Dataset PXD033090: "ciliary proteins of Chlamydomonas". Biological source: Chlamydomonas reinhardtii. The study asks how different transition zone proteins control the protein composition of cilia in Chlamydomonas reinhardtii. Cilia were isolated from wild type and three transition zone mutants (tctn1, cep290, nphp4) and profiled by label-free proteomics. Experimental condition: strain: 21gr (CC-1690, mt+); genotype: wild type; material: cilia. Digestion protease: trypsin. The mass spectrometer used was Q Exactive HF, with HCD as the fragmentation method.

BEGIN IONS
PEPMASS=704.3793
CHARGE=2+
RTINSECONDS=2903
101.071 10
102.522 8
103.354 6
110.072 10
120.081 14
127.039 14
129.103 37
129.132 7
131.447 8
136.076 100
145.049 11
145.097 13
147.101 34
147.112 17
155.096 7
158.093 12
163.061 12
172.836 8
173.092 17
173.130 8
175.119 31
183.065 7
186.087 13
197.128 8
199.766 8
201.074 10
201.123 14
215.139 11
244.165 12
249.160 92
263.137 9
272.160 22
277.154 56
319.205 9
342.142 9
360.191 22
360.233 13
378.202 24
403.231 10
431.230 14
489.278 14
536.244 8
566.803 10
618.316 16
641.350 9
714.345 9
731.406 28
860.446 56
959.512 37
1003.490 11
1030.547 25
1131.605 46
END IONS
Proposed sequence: YLTAVEIEEGRK
Probability correct: 0.99
Other contenders: -
Modifications: none; Mass error: +2.5 ppm; Share of listed intensity explained: 66%; Backbone bonds with an ion: 9 of 11; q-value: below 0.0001; Protein's organism: Chlamydomonas reinhardtii
Peak labels: y1-H2O 129.10, imm(Y) 136.08, int. TA-CO 145.10, y1 147.11, int. TA 173.09, int. LT-H2O 197.13, int. LT 215.14, a2 249.16, int. TAV 272.16, b2 277.15, b3-H2O 360.19, y3 360.23, b3 378.20, b4-H2O 431.23, y4 489.28, y5 618.32, y6 731.41, y7 860.45, y8 959.51, y9 1030.55, y10 1131.61